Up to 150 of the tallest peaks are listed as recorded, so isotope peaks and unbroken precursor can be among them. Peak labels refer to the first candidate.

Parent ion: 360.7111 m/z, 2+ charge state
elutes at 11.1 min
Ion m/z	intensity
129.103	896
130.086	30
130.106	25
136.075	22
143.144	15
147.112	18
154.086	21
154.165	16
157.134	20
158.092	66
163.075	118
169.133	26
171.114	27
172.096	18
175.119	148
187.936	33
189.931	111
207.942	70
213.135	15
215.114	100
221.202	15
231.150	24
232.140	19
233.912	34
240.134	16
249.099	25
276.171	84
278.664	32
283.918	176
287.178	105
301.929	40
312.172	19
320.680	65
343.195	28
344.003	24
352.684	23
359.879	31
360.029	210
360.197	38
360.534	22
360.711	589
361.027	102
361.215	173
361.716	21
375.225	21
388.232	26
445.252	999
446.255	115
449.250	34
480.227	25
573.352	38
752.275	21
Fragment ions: y1 (175.119), y2 (232.140), y4 (388.232), y5 (445.252), y6 (573.352), y6 2+ (287.178), b2 (276.171), y1-NH3 (158.092), y2-NH3 (215.114), y6-NH3 2+ (278.664), p 2+ (360.711), p 2+ isotope (361.215), p 2+ 2nd isotope (361.716), y5 isotope (446.255)
Possible identities: {"FKGGVGR": "98%"}
Theoretical neutral mass: 719.4079 Da
Precursor error: -0.3 ppm
Intensity explained: 50%
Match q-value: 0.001
Precursor neutral mass: 719.408 Da

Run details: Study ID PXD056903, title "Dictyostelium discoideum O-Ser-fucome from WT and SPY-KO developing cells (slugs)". Derived from Dictyostelium discoideum. Recorded for this sample: strain: AX3; genotype: wild type; treatment: immunoprecipitation with anti-O-Ser-fucose antibody; extract: anti-FOS immunoprecipitate. Digest: trypsin. Acquisition details: instrument Q Exactive Plus, fragmentation HCD.